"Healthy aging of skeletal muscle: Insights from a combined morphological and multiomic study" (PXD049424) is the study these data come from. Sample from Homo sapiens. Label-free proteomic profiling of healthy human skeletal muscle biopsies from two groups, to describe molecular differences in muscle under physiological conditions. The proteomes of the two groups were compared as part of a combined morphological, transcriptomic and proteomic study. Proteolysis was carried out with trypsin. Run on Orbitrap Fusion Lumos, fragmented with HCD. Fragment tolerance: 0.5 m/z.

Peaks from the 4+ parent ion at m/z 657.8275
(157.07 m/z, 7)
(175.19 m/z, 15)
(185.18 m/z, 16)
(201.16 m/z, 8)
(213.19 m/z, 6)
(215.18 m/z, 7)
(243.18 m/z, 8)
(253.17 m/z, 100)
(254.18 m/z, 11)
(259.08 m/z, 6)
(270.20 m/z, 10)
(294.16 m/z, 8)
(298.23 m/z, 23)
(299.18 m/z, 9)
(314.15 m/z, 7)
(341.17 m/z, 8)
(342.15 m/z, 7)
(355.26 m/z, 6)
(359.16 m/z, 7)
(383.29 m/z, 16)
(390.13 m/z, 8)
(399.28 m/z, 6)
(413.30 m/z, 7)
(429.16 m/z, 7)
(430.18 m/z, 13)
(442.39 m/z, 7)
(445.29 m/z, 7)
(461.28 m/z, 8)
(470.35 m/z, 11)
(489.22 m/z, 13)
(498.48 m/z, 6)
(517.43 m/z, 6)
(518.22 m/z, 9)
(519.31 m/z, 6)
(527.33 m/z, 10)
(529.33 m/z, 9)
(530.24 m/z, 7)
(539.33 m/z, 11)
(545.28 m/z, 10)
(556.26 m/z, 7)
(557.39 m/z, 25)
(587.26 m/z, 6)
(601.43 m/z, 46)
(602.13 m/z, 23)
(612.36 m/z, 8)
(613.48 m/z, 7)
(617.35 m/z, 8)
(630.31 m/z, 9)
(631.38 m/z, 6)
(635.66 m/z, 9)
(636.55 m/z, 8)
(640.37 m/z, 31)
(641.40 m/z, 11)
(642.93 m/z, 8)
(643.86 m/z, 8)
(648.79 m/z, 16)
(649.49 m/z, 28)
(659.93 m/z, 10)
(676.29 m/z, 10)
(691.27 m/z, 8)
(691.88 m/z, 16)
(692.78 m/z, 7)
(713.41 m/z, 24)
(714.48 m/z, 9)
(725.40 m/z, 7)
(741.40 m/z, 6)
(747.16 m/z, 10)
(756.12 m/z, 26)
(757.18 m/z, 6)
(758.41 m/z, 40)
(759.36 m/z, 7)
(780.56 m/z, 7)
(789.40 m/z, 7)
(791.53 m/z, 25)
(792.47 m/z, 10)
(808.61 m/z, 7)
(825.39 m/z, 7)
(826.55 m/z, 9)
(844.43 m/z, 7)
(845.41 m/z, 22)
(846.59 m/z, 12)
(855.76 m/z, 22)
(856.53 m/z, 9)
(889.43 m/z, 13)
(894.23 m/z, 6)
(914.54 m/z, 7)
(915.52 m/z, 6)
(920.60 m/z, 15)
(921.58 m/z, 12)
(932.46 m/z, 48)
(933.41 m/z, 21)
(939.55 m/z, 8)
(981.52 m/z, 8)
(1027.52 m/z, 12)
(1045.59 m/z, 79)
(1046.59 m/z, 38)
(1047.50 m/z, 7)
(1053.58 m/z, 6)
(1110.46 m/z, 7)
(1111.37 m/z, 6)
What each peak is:
y1 +R 175.19
y3^2 +IL 201.16
y4 +K 529.33
y7 +EEG 844.43
y8 +H 981.52
y9 +E 1110.46
y10^2 +L 612.36
y13^2 +EAS 756.12
y14^2 +A 791.53
y16^2 +EE 920.60
b3 +M(+15.99)EL 390.13
b4 +Q 518.22
b6 +SA 676.29
b7 +L 789.40
b12^2 659.93
y1-H2O 157.07
y2-H2O 270.20
y3-H2O 383.29
y7-H2O 826.55
b2-H2O 259.08
b5-H2O 587.26
y20^3 or y13-H2O^2 747.16
Proposed peptides:
- M(+15.99)ELQSALEEAEASLEHEEGKILR [secure]
Chemical formula: C110H182N30O42S
Calculated mass: 2627.2749 Da
Precursor mass error: +2.3 ppm
Intensity explained: 18%
Organism: Homo sapiens
Order not fixed by the main ion series: M1-L3, S5-A6, E11-A12, E17-G19